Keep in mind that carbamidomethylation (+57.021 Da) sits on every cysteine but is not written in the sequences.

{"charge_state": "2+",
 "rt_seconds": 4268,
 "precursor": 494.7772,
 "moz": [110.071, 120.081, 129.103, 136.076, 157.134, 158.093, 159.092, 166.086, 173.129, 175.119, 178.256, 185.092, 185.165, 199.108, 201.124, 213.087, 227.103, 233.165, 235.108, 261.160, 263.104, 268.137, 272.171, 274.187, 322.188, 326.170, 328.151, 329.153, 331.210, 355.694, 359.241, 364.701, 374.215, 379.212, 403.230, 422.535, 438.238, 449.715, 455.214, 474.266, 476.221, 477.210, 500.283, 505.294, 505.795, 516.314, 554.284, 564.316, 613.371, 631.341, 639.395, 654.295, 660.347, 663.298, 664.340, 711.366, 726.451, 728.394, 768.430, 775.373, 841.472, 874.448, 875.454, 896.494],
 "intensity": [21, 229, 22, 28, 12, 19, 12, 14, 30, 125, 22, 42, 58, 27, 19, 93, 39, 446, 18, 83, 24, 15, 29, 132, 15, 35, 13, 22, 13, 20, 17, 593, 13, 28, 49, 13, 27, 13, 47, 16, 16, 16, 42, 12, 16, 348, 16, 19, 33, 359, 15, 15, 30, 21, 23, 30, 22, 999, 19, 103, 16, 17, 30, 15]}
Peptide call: LFPDLEVR (prob. 99%)
Modified residues: none
Elemental formula: C46H73N11O13
Bonds covered: 7 of 7
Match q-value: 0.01
Order not shown by the fragments: none
Matched peaks:
mz,ion
120.081,F immonium
158.093,y(1)-17
175.119,y(1)
185.092,int PD-28
213.087,int PD
233.165,a(2)
261.160,b(2)
274.187,y(2)
326.170,int PDL
355.694,y(6)-18^2
364.701,y(6)^2
403.230,y(3)
438.238,y(7)^2
455.214,int PDLE
516.314,y(4)
554.284,int PDLEV
631.341,y(5)
711.366,y(6)-17
728.394,y(6)
Probably co-isolated: FDLLVEPR/2 at m/z 494.78, with b(2) 263.104, y(2) 272.171, y(4) 500.283, y(5) 613.371, y(6) 726.451, y(7) 841.472

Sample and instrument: Species sampled: Moorella thermoacetica ATCC 39073. Sample conditions: strain: ATCC 39073. For digestion, trypsin was used. Data were collected with HCD fragmentation on Orbitrap Fusion Lumos.